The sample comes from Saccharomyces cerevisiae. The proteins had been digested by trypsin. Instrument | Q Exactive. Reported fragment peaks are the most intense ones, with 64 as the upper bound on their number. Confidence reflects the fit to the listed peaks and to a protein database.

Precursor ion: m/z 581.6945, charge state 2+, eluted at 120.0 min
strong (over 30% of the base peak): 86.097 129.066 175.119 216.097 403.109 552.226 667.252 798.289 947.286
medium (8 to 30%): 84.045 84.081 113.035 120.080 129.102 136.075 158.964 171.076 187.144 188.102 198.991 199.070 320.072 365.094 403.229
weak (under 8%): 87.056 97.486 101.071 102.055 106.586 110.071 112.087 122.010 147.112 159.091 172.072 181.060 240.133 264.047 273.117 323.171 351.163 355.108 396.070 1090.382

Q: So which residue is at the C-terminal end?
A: R, that is, arginine.

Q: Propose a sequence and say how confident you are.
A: TNC(mmts)MDC(mmts)LDR
Conf.: firm, 99%

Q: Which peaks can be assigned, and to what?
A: y7+ at 947.286; b2+ at 216.097; y5+ at 667.252; y1+ at 175.119; y6+ at 798.289; y4+ at 552.226; L/I immonium at 86.097; y3+ at 403.229; b2-NH3+ at 199.070; b3+ at 365.094; a2+ at 188.102; N immonium at 87.056; R-NH3 immonium at 112.087; internal C(mmts)MD at 396.070; y2-NH3+ at 273.117; internal NC(mmts) at 264.047

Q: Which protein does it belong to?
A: Phosphatidylinositol-3-phosphatase SAC1 (SAC1, P32368), residues 390 to 398.

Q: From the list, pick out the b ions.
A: b2 and b3.